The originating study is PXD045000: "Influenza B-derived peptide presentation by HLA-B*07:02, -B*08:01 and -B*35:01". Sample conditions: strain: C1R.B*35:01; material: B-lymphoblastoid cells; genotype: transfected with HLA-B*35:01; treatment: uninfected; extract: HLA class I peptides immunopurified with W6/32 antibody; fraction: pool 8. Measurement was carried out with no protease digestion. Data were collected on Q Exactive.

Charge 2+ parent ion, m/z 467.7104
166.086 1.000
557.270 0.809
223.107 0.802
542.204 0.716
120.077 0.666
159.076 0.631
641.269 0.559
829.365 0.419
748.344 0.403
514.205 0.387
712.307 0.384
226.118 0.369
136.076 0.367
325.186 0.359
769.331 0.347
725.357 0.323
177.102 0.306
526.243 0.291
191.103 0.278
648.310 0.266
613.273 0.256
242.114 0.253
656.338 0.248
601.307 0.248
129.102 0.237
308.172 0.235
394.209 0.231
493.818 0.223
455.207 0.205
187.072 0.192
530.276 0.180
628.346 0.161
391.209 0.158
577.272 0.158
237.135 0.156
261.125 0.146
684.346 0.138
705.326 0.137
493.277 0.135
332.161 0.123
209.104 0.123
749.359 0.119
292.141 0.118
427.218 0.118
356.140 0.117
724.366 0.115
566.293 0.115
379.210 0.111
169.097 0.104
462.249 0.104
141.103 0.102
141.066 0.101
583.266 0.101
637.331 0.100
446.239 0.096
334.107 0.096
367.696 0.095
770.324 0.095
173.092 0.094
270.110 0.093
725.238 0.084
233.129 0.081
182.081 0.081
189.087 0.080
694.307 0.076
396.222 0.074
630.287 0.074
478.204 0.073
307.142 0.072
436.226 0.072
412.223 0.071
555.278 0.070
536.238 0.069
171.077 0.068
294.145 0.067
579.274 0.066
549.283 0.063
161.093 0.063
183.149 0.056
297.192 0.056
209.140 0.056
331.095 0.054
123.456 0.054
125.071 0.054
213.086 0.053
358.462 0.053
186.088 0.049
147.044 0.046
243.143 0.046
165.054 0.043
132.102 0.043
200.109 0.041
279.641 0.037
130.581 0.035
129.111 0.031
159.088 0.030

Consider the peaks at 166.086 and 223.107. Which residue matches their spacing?
The residue mass of glycine (G) is 57.021, which matches the gap of 57.021.

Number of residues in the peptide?
The peptide is 9 residues long.

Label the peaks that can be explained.
166.09: y1+ | 223.11: y2+ | 542.20: b5+ | 159.08: a2+ | 641.27: b6+ | 748.34: y7+ | 514.21: a5+ | 712.31: b7+ | 769.33: b8+ | 648.31: b7-CH4SO+ | 613.27: a6+ | 601.31: y6+ | 308.17: internal AHV | 455.21: internal M(ox)AHV | 187.07: b2+ | 530.28: y5+ | 577.27: b6-CH4SO+ | 684.35: y7-CH4SO+ | 356.14: internal M(ox)AH | 379.21: internal AHVA | 334.11: b3+ | 270.11: b3-CH4SO+ | 694.31: b7-H2O+ | 478.20: b5-CH4SO+ | 294.15: y3+

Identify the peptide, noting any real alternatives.
  DAM(ox)AHVAGF (99%)

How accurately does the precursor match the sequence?
Theoretical m/z 467.7080; mass error +5.1 ppm.